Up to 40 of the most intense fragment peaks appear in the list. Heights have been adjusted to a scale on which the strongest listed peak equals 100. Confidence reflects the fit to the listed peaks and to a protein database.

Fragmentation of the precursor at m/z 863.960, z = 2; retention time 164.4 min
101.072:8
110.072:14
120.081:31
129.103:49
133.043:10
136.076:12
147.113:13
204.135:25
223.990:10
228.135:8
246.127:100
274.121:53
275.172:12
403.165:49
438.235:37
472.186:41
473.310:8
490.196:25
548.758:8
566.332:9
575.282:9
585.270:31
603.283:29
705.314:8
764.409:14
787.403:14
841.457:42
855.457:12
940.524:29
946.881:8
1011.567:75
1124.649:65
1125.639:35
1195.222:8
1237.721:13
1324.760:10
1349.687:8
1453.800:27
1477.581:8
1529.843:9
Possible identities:
- C(+57.02)IESLIAVFQKYAGK, probable, 90%
Modifications: carbamidomethylation on C1
Monoisotopic mass: 1725.9124 Da
Matched intensity: 85%
Bond coverage: 12 of 14
Organism: Homo sapiens
Measured neutral mass: 1725.905 Da
Order not fixed by the main ion series: C1-I2, F9-Q10
Peak identities: 246.127 is a2, 1011.567 is y9, 1124.649 is y10, 274.121 is b2, 403.165 is b3, 129.103 is y1-H2O, 841.457 is y7, 472.186 is b4-H2O, 438.235 is y4, 120.081 is immonium F, 585.270 is b5-H2O, 603.283 is b5, 940.524 is y8, 1453.800 is y13, 204.135 is y2, 490.196 is b4, 787.403 is b7, 1237.721 is y11, 147.113 is y1, 275.172 is y3, 855.457 is prec-NH3++, 136.076 is immonium Y, 133.043 is a1, 1324.760 is y12, 566.332 is y5, 575.282 is a5, 101.072 is immonium Q

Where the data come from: Sample species: Homo sapiens. Sample details: strain: K562; material: cytoplasmic fraction; extract: total protein; method: nanoLC-MS/MS Q Exactive Plus, data-dependent. The protein sample was treated with trypsin for digestion. Fragmented by HCD.